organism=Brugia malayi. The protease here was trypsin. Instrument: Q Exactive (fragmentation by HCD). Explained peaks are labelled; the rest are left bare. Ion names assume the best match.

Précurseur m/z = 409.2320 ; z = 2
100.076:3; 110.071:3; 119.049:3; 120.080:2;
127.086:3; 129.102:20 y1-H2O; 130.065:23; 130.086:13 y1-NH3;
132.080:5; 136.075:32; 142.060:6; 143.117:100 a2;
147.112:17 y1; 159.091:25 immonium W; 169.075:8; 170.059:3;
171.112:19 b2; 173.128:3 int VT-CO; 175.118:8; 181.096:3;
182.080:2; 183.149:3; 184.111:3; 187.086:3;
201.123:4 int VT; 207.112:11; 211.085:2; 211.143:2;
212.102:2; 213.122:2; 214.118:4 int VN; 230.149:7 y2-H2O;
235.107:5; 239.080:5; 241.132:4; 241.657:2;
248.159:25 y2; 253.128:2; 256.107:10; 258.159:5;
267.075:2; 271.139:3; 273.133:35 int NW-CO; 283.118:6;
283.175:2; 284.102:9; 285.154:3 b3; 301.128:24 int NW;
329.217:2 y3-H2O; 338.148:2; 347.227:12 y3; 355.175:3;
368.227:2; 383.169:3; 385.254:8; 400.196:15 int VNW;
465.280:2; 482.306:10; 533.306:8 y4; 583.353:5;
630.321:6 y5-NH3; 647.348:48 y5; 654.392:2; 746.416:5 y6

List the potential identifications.
AVNWVTK, 99%

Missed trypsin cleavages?
None present.

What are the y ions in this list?
y1, y2, y3, y4, y5 and y6.

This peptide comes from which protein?
Cahepsin L-like non-peptiedase homolog (Q75PZ6), residues 140 to 146 (other genes whose proteins hold it: 3).

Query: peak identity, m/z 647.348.
The ion at m/z 647.348 is y5, corresponding to the last 5 residues (NWVTK), charge 1+.